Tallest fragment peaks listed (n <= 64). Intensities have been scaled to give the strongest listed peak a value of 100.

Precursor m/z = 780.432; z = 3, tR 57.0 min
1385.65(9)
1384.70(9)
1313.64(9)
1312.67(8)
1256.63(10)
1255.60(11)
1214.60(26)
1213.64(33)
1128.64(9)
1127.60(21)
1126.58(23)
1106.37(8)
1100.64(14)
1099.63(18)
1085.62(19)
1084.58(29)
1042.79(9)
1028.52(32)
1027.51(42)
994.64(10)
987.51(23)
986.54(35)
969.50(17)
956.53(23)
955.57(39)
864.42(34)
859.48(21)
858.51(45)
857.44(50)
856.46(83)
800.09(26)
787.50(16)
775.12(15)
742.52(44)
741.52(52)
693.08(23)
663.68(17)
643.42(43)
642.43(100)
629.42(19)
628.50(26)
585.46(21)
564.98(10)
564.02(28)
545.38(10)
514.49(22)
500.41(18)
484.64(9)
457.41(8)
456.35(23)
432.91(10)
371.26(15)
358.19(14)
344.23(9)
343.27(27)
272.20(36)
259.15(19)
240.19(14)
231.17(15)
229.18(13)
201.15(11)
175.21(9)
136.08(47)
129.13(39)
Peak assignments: 129.13 -> y1-H2O, 229.18 -> y2-NH3, 240.19 -> b2-H2O, 343.27 -> a3, 371.26 -> b3, 500.41 -> b4, 545.38 -> y5, 741.52 -> b12^2, 787.50 -> y7, 856.46 -> y15^2, 969.50 -> y9-NH3, 986.54 -> y9, 987.51 -> y9 iso1, 1099.63 -> y10, 1100.64 -> y10 iso1, 1106.37 -> y19^2
Rank 1: KEIEELKQELIQAEIQNGVK
Match confidence: secure, 99%
Mods: none | Formula: C102H175N27O35 | Calculated mass: 2338.2744 Da | Intensity explained: 26% | Bond coverage: 9 of 19 | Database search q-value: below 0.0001 | From protein: Aminoacyl tRNA synthase complex-interacting multifunctional protein 1 (AIMP1, Q12904) | Taxon: Homo sapiens | Measured neutral mass: 2338.274 Da | Residues the ladder does not order: E2-I3, L6-L10, E14-I15, Q16-K20

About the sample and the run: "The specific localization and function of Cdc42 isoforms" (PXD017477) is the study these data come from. This sample is of Homo sapiens origin. Recorded for this sample: strain: HEK; material: cell lysate; extract: GFP-Trap immunoprecipitation, on-bead trypsin/LysC digest; time: 2 days after transfection. Digest: trypsin. Fragmentation by HCD; spectra measured on Orbitrap Fusion. MS2 resolution: low (0.5 m/z tolerance).